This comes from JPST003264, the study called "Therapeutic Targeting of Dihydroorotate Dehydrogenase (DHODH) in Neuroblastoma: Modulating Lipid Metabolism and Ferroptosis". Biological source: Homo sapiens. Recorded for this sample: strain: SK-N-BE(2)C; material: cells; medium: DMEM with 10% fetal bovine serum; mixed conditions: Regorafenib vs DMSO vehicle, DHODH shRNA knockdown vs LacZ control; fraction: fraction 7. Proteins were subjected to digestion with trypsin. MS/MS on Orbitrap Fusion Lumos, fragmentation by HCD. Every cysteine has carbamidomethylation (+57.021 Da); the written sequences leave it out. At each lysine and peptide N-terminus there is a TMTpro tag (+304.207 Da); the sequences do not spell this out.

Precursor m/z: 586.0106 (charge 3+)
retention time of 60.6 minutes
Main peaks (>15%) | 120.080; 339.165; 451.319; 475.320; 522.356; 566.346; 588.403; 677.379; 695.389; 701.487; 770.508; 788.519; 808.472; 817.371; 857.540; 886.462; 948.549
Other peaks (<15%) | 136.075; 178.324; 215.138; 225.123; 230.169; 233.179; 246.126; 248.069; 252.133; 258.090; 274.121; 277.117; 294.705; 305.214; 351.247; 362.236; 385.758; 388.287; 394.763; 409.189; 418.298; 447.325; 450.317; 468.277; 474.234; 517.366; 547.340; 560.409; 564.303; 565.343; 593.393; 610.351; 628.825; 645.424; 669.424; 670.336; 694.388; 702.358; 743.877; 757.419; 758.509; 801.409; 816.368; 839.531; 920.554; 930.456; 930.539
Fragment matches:
451.319 → y(1)
566.346 → y(2)
695.389 → y(3)
808.472 → y(4)
362.236 → b(1)
475.320 → b(2)
588.403 → b(3)
701.487 → b(4)
788.519 → b(5)
948.549 → b(6)
677.379 → y(3)-H2O
770.508 → b(5)-H2O
930.539 → b(6)-H2O
447.325 → a(2)
560.409 → a(3)
920.554 → a(6)
246.126 → int(CI-CO)
248.069 → int(SC)
274.121 → int(CI)
305.214 → cleaved tag
Putative IDs:
#1 GLLLSCIEDK - near certain, 99%
Modifications: only the fixed ones
Calculated mass: 1755.0098 Da
Explained intensity: 58%
Cleavages seen: 9 of 9
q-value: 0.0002
Protein's organism: Homo sapiens
Residues the ladder does not order: none